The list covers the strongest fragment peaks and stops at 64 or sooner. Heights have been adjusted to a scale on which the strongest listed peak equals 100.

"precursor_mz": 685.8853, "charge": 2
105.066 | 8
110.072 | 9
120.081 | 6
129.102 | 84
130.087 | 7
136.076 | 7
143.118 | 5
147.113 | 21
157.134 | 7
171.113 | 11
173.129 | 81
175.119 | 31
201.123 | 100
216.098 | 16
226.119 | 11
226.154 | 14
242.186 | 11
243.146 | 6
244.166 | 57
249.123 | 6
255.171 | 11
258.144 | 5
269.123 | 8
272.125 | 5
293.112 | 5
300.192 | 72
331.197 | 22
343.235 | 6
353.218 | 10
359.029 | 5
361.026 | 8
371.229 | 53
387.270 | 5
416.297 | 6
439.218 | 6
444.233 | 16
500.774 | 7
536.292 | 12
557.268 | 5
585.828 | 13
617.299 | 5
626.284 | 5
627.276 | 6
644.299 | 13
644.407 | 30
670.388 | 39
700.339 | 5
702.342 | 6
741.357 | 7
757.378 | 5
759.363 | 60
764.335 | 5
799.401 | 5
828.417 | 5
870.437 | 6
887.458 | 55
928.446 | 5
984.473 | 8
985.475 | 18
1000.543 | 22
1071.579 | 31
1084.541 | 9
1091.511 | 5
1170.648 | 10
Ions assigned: 147.113 [y1]; 244.166 [y2]; 331.197 [y3]; 702.342 [y6]; 759.363 [y7]; 887.458 [y8]; 444.233 [y8^2]; 1000.543 [y9]; 500.774 [y9^2]; 1071.579 [y10]; 536.292 [y10^2]; 1170.648 [y11]; 585.828 [y11^2]; 201.123 [b2]; 300.192 [b3]; 371.229 [b4]; 129.102 [y1-H2O]; 130.087 [y1-NH3]; 226.154 [y2-H2O]; 741.357 [y7-H2O]; 870.437 [y8-NH3]; 353.218 [b4-H2O]; 173.129 [a2]; 343.235 [a4]; 143.118 [VA-CO internal]; 171.113 [VA internal]; 242.186 [IK internal]
Likeliest peptide: SLVAIKGNQESPK (99%)
Modifications: none | Elemental formula: C59H103N17O20 | Precursor mass error: -0.4 ppm | Share of listed intensity explained: 70% | Backbone bonds with an ion: 9 of 12 | Source protein: Fibronectin (FN1, P02751) | Location: 1065-1077 | Organism: Homo sapiens | Order taken from the database: S1-L2, N8-E10

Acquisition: Organism of origin: Homo sapiens. Fragmentation: HCD.